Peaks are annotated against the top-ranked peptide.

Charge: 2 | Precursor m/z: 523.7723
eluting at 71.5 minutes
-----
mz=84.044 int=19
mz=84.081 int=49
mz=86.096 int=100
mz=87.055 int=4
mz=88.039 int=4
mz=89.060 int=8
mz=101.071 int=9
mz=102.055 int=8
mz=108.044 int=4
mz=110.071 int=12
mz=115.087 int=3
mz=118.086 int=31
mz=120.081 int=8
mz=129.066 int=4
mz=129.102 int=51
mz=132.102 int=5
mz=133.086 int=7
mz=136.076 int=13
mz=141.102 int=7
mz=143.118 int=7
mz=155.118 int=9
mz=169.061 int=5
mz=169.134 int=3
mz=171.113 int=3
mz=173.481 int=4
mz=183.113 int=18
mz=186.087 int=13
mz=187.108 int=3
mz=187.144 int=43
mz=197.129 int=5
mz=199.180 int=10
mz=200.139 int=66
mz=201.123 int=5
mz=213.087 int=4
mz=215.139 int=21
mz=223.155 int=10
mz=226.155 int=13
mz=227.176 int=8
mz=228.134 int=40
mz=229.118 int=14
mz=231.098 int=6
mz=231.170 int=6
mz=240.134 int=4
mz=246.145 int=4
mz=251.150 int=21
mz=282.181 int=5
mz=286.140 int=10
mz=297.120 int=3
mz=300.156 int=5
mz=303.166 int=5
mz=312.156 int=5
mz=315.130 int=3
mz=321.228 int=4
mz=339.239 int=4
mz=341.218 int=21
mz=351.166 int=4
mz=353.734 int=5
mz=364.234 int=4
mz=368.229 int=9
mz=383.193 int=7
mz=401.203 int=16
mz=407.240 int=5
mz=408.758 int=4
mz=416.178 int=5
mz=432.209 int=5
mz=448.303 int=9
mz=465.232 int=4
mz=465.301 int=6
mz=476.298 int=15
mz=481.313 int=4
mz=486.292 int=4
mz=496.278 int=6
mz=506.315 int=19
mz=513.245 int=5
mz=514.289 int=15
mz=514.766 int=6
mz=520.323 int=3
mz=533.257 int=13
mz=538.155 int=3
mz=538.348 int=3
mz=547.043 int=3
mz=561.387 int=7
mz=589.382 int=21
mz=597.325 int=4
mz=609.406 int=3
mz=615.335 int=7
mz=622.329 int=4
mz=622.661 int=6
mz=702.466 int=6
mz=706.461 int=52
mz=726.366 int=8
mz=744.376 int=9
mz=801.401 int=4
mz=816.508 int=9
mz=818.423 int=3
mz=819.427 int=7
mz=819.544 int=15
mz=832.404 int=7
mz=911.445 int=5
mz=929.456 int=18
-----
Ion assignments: 118.086 y(1) +V, 246.145 y(2) +Q, 303.166 y(3) +G, 432.209 y(4) +E, 533.257 y(5) +T, 832.404 y(8) +ADL, 215.139 b(2) +TL, 401.203 b(4) +AD, 514.289 b(5) +L, 615.335 b(6) +T, 744.376 b(7) +E, 801.401 b(8) +G, 929.456 b(9) +Q, 228.134 y(2)-18, 229.118 y(2)-17, 286.140 y(3)-17, 197.129 b(2)-18, 383.193 b(4)-18, 496.278 b(5)-18, 597.325 b(6)-18, 726.366 b(7)-18, 911.445 b(9)-18, 187.144 a(2), 486.292 a(5), 514.766 precursor-18^2+, 297.120 internal EGQ-18, 300.156 internal LAD, 315.130 internal EGQ, 416.178 internal TEGQ, 84.044 immonium E-18, 86.096 immonium L/I, 88.039 immonium D, 101.071 immonium Q, 102.055 immonium E
Proposed sequence: TLADLTEGQV [near certain, 99%]
Elemental formula: C44H75N11O18
Calculated monoisotopic mass: 1045.5292 Da
Precursor mass error: +0.9 ppm
Intensity explained: 41%
Cleavages seen: 7 of 9
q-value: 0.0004
Protein match: DNA-directed RNA polymerase III subunit RPC4 (POLR3D, P05423)
Species: Homo sapiens
Neutral mass: 1045.530 Da
Stretches of unproven order: T1-L2, A3-D4

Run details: The sample was taken from Homo sapiens. Sample details: run type: fraction series; strain: SK-N-MC expressing HLA-A*02:01; material: cells; health: Ewing sarcoma; treatment: interferon gamma; dose: 100 IU/mL; time: 24 h; extract: HLA class I peptides (bb7.2 immunoprecipitation); fraction: 8. There was no protease digestion in this experiment. The peptide ions were fragmented by HCD; the mass spectrometer was Orbitrap Fusion.